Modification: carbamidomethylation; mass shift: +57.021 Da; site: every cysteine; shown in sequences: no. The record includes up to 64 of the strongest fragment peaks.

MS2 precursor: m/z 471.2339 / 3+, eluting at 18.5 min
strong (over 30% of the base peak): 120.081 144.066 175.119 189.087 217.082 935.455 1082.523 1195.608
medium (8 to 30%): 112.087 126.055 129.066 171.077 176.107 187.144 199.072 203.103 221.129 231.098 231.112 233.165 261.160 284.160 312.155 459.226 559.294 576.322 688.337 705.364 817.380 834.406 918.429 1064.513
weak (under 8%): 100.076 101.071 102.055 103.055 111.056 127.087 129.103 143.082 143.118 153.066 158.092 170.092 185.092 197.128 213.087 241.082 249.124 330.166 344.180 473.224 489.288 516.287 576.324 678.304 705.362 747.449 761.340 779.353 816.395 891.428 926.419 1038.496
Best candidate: DTLFTEESGTRR - confident, 99%
Elemental formula: C58H94N18O23
Precursor error: +4.2 ppm
Backbone bonds with an ion: 8 of 11
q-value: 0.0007
From protein: Collagen alpha-1(XIV) chain (COL14A1, A0A9L0RD15)
Precursor neutral mass: 1410.680 Da
What each peak is: y1 +R = 175.119; y4 +GTR = 489.288; y5 +S = 576.322; y6 +E = 705.364; y7 +E = 834.406; y8 +T = 935.455; y9 +F = 1082.523; y10 +L = 1195.608; b2 +DT = 217.082; b3 +L = 330.166; y1-17 = 158.092; y5-17 = 559.294; y6-17 = 688.337; y6-18^2+ = 344.180; y7-18 = 816.395; y7-17 = 817.380; y8-17 = 918.429; y9-18 = 1064.513; b2-18 = 199.072; b3-18 = 312.155; b4-18 = 459.226; a2 = 189.087; internal TE-28 = 203.103; internal TE-18 = 213.087; internal FT-28 = 221.129; internal TE = 231.098; internal FT-18 = 231.112; internal LF-28 = 233.165; internal FT = 249.124; internal LF = 261.160; imm E = 102.055; imm R-17 = 112.087; imm F = 120.081

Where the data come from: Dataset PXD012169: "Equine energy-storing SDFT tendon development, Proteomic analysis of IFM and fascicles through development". The sample was taken from Equus caballus. Protein cleavage by trypsin. Instrument used: Q Exactive.